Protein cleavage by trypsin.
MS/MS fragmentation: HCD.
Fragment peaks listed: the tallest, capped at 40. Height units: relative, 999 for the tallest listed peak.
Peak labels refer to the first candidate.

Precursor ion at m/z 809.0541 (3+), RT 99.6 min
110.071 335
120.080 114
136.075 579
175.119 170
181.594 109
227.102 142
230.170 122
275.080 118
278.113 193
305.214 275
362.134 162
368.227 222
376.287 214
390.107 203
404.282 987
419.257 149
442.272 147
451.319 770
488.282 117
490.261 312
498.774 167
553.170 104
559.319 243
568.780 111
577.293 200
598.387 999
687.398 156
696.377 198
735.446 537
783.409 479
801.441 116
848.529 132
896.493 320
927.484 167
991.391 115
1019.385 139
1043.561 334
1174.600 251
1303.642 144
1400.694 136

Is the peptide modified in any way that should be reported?
Yes - a TMTpro tag on the N-terminus and phosphorylation on S7.

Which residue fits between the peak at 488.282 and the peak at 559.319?
That is a gap of 71.037, so it matches alanine (A) (residue mass 71.037).

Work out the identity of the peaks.
175.119 is y1, 488.282 is y4, 559.319 is y5, 696.377 is y6, 783.409 is y7, 896.493 is y8, 1043.561 is y9, 1174.600 is y10, 1303.642 is y11, 1400.694 is y12, 404.282 is b1, 687.398 is b4, 801.441 is b5, 927.484 is b7-H3PO4, 376.287 is a1, 227.102 is PE internal, 110.071 is imm(H), 120.080 is imm(F), 305.214 is whole tag

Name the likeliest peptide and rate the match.
(tmtpro)-VPGENGS(ph)PEMFLSHALAER
P(correct): 99%
Runners-up: none in contention

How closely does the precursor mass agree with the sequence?
Referenced to the computed m/z of 809.0563, the error is -2.7 ppm.

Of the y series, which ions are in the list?
y1, y4, y5, y6, y7, y8, y9, y10, y11 and y12.